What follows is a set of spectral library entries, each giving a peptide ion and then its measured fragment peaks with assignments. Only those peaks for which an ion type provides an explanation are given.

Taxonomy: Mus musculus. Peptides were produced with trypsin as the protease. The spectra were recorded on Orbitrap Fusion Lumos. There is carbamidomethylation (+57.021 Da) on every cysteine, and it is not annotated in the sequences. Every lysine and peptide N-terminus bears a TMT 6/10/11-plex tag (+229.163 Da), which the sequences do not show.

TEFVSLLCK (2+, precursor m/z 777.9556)
120.08 18 imm F
201.12 5 int(SL)
230.17 100 whole tag
303.22 10 a1
331.22 11 b1
376.28 26 y1
432.27 8 a2
460.26 26 b2
536.31 21 y2
579.34 14 a3
607.33 32 b3
649.39 17 y3
678.40 7 a4
706.40 19 b4
762.48 7 y4
765.44 4 a5
775.42 12 b5-H2O
793.43 25 b5
849.51 13 y5
878.52 3 a6
888.50 9 b6-H2O
906.52 11 b6
948.58 5 y6
1019.60 6 b7
1095.64 4 y7
1224.68 3 y8
Match confidence: 99%